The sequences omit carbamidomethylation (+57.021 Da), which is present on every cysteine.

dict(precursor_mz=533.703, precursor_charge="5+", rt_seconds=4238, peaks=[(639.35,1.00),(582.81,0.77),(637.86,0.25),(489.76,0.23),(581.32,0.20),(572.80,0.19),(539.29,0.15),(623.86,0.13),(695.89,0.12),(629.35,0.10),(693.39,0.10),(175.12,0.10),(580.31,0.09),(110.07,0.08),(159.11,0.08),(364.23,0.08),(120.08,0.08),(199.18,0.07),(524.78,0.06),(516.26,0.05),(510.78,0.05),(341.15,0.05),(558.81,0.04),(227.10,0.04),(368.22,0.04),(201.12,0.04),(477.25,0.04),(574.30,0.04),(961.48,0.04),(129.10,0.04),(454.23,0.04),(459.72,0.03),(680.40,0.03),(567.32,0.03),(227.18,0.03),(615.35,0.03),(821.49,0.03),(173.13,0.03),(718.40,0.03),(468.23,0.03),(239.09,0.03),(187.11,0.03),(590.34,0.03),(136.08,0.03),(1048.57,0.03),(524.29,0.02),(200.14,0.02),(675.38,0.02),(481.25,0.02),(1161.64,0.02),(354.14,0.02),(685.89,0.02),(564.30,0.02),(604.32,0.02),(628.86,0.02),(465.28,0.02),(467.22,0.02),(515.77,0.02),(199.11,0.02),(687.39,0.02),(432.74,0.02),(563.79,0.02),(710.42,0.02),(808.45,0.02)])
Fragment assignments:
| m/z | ion |
|---|---|
| 175.12 | y(1)+ |
| 368.22 | y(5)++ |
| 432.74 | y(6)++ |
| 489.76 | y(7)++ |
| 539.29 | y(8)++ |
| 582.81 | y(9)++ |
| 639.35 | y(10)++ |
| 695.89 | y(11)++ |
| 227.18 | b(2)+ |
| 364.23 | b(3)+ |
| 465.28 | b(4)+ |
| 580.31 | b(5)+ |
| 693.39 | b(6)+ |
| 821.49 | b(7)+ |
| 524.29 | b(9)++ |
| 581.32 | b(10)++ |
| 637.86 | b(11)++ |
| 590.34 | y(4)-NH3+ |
| 718.40 | y(5)-NH3+ |
| 961.48 | y(7)-NH3+ |
| 481.25 | y(7)-NH3++ |
| 574.30 | y(9)-NH3++ |
| 687.39 | y(11)-NH3++ |
| 675.38 | b(6)-H2O+ |
| 572.80 | b(10)-NH3++ |
| 628.86 | b(11)-H2O++ |
| 629.35 | b(11)-NH3++ |
| 685.89 | b(12)-NH3++ |
| 199.18 | a(2)+ |
| 159.11 | internal SV-CO |
| 173.13 | internal LS-CO |
| 187.11 | internal SV |
| 199.11 | internal PE-CO |
| 201.12 | internal LS |
| 227.10 | internal PE |
| 341.15 | internal PEN |
| 354.14 | internal HTD |
| 454.23 | internal PENI |
| 467.22 | internal IHTD |
| 567.32 | internal PENIL |
| 680.40 | internal PENILL |
| 110.07 | imm. H |
| 136.08 | imm. Y |
Proposed peptides:
- IIHTDIKPENILLSVNEQYIRR - confident
PTMs: none; Molecular formula: C119H198N34O35; Share of listed intensity explained: 84%; Protein: SRSF protein kinase 1 (SRPK1, Q96SB4); Residues: 209-230; Species: Homo sapiens; Precursor neutral mass: 2663.479 Da

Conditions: The specimen is from Homo sapiens. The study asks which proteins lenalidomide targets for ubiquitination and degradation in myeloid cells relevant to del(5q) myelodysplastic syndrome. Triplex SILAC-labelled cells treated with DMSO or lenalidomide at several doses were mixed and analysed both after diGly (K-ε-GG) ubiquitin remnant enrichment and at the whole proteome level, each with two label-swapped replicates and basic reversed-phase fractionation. Experimental condition: extract: whole proteome; method: triplex SILAC (light/medium/heavy), basic reversed-phase fractionation, Q Exactive; silac mix: light DMSO, medium lenalidomide 1 uM, heavy lenalidomide 10 uM; fraction: 04. Protease for the digest: trypsin. The data were collected using HCD fragmentation.